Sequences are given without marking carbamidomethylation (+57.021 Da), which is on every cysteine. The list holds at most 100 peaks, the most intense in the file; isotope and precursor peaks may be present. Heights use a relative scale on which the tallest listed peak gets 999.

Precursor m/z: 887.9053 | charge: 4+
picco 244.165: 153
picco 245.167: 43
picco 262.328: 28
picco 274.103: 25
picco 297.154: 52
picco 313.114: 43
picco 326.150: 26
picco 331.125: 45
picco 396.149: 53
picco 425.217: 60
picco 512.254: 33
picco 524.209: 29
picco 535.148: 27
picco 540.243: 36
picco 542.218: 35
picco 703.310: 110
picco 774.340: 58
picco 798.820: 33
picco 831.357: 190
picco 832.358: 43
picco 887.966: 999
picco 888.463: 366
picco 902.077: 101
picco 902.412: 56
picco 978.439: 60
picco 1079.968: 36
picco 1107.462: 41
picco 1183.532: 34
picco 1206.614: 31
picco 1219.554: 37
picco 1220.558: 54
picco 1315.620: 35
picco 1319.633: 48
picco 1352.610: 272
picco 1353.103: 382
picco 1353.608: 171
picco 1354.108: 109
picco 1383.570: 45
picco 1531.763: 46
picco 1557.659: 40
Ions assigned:
mz,ion
274.10,b3
313.11,b4-18
331.13,b4
425.22,y3
540.24,y4
542.22,b7-18
703.31,y5
774.34,y6
831.36,y7
832.36,y7 M+1
902.08,y23^3+
902.41,y23^3+ M+1
978.44,y8
1107.46,y9
1183.53,y20^2+
1352.61,y23^2+
1353.10,y23^2+ M+1
1353.61,y23^2+ M+2
1354.11,y23^2+ M+3
1383.57,y11
1557.66,y13
Sequence: TDGGTGAVSVPIQHASTFHQSSFEEFGAYDYSR
Estimated confidence: very likely
Molecular formula: C156H222N42O54; Calculated monoisotopic mass: 3547.5917 Da; Error: +0.1 ppm; Backbone bonds with an ion: 13 of 32; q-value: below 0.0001; Protein's organism: Bacillus subtilis; Measured neutral mass: 3547.592 Da; Order not shown by the fragments: T1-G3, T5-V10, P11-Q13, H14-Q20, F23-E24, Y31-R33

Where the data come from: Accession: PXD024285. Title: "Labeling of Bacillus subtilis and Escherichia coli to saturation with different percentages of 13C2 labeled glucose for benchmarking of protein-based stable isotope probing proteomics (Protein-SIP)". Species listed for the study: Escherichia coli and Bacillus subtilis subsp. subtilis 6051-HGW. Cell pellets lysed in SDS/DTT buffer at 95 °C, FASP tryptic digestion; 400-800 ng peptides on C18 precolumn and 50 cm PepMap C18 column, 140 min gradient, Q Exactive Plus, MS1 resolution 70,000, data-dependent MS/MS. The sample was digested using trypsin. Measured on Q Exactive Plus (HCD).